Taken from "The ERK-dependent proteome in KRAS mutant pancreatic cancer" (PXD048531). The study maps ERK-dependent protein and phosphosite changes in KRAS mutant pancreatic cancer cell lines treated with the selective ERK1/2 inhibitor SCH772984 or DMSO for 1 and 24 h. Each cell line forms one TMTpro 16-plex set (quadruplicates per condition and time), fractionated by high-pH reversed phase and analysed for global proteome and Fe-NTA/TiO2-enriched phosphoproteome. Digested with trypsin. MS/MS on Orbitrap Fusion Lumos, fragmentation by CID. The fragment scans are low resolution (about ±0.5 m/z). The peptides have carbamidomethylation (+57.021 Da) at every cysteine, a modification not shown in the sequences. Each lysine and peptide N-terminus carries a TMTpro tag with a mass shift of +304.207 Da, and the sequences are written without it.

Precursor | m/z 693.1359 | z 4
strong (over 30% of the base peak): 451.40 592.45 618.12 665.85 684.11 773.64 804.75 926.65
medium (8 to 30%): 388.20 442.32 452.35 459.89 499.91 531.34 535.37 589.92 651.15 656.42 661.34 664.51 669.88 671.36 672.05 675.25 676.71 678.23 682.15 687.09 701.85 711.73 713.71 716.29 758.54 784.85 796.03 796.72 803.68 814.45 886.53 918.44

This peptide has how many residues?
Its length is 15 residues.

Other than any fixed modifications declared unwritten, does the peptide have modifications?
None.

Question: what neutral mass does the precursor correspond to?
2768.514 Da, obtained as 4 × (m/z − 1.00728).

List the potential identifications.
ILLNCPYCTFNADKK - 0.99

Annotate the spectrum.
y2++ = 442.32, y1+ = 451.40, y1+ isotope = 452.35, b2+ = 531.34, y4++ = 535.37, b7++ = 589.92, y5++ = 592.45, y10+++ = 618.12, b8++ = 669.88, y7++ = 716.29, b4+ = 758.54, y14+++ or b10-H2O++ = 784.85, y8++ = 796.72, b12++ = 886.53, b5+ = 918.44, y10++ = 926.65

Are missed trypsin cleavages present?
It contains 1, located after K14.

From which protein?
Activity-dependent neuroprotector homeobox protein (ADNP, Q9H2P0), residues 105 to 119.

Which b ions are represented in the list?
b2, b4, b5, b7, b8 and b12.